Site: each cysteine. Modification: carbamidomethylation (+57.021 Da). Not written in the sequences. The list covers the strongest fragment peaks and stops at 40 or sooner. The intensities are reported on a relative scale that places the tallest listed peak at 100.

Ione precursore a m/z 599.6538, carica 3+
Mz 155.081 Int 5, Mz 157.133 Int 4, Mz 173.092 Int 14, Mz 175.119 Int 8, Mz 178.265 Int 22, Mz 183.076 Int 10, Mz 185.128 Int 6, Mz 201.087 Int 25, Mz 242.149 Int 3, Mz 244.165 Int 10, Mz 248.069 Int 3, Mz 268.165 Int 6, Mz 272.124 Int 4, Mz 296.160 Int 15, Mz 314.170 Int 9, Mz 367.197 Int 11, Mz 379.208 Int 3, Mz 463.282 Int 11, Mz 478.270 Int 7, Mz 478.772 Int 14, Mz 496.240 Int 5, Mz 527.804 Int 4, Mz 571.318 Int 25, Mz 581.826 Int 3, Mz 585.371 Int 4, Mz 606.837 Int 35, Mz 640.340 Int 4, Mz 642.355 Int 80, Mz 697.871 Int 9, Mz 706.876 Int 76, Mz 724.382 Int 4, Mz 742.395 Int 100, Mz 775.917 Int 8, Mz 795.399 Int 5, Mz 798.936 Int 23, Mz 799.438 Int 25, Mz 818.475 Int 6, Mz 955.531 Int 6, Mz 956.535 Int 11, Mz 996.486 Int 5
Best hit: EALAEAASESPRPTLVR (confident)
Mods: none
Elemental formula: C76H129N23O27
Bonds covered: 10 of 16
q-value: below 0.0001
Protein: Na(+)/H(+) exchange regulatory cofactor NHE-RF (NHERF1, A0A096NSQ7)
Position in protein: 271-287
Measured neutral mass: 1795.940 Da
Residues whose order the peaks leave open: E1-A2, S10-R12, P13-V16
Explained peaks: 157.133 internal AL-28, 173.092 a2, 175.119 y1, 183.076 b2-18, 185.128 internal AL, 201.087 b2, 272.124 internal AEA, 296.160 b3-18, 314.170 b3, 367.197 b4-18, 463.282 y8^2, 496.240 b5-18, 527.804 y9^2, 571.318 y10^2, 585.371 y5, 606.837 y11^2, 642.355 y12^2, 697.871 y13-18^2, 706.876 y13^2, 742.395 y14^2, 798.936 y15^2, 799.438 y15^2+i

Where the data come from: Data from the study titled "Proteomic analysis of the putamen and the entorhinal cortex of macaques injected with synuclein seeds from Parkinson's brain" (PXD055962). Baboons were injected in the striatum with small or large alpha-synuclein proteopathic seeds purified from Parkinson's disease brains to study prion-like spreading in primates. Proteomics of the putamen (local) and entorhinal cortex (distant) was performed to assess temporal and spatial responses to seed injection. Recorded for this sample: organism: Papio (baboon). Protease for the digest: trypsin. MS/MS on Orbitrap Fusion Lumos, fragmentation by HCD.